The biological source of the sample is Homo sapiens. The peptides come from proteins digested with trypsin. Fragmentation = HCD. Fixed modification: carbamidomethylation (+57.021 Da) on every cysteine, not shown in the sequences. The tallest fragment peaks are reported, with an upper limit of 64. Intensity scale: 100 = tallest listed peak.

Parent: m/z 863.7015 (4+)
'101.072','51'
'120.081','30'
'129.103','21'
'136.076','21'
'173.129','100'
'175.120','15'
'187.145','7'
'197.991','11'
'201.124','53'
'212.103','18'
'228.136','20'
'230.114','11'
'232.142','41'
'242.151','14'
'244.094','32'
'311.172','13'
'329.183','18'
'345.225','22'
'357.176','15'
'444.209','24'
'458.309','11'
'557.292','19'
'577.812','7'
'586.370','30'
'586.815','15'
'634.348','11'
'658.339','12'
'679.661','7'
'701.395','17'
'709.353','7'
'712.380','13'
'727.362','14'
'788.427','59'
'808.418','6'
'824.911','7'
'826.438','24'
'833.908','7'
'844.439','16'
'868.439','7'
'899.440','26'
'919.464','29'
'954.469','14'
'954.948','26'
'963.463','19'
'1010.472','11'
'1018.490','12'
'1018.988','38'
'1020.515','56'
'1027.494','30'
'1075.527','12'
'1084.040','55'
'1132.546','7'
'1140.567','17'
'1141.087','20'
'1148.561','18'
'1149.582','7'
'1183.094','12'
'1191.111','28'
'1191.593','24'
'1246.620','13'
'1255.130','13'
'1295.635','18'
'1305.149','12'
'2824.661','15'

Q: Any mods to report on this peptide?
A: No reportable modification.

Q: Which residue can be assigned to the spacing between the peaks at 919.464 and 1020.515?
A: Gap of 101.051 observed, consistent with residue mass 101.048 for threonine (T).

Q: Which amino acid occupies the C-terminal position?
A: That is arginine (R).

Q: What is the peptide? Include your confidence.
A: TVQDLTSVVQTLLQQMQDKFQTMSDQIIGR
Reliability: high

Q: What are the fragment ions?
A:
| m/z | ion |
|---|---|
| 173.129 | a2 |
| 788.427 | y7 |
| 1020.515 | y9 |
| 1084.040 | y18²⁺ |
| 201.124 | b2 |
| 101.072 | imm Q |
| 232.142 | y2 |
| 1018.988 | y17-NH3²⁺ |
| 244.094 | QD internal |
| 1027.494 | y17²⁺ |
| 120.081 | imm F |
| 586.370 | y5 |
| 919.464 | y8 |
| 1191.111 | y20²⁺ |
| 954.948 | y16-NH3²⁺ |
| 899.440 | y15²⁺ |
| 444.209 | b4 |
| 826.438 | b8-H2O |
| 345.225 | y3 |
| 228.136 | VQ internal |
| 963.463 | y16²⁺ |
| 557.292 | b5 |
| 212.103 | QT-H2O internal |
| 329.183 | b3 |
| 1295.635 | y11 |
| 1148.561 | y10 |
| 701.395 | y6 |
| 1140.567 | y19²⁺ |
| 844.439 | b8 |
| 175.120 | y1 |
| 357.176 | QDL internal |
| 242.151 | LQ internal |
| 954.469 | y16-H2O²⁺ |
| 727.362 | b7-H2O |
| 1255.130 | y21²⁺ |
| 311.172 | b3-H2O |
| 712.380 | y12²⁺ |
| 1246.620 | y21-NH3²⁺ |
| 1075.527 | y18-NH3²⁺ |
| 658.339 | b6 |
| 1018.490 | y17-H2O²⁺ |
| 458.309 | y4 |
| 230.114 | QT internal |
| 824.911 | y14-H2O²⁺ |
| 833.908 | y14²⁺ |

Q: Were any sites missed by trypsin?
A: Total missed: 1 (after K19).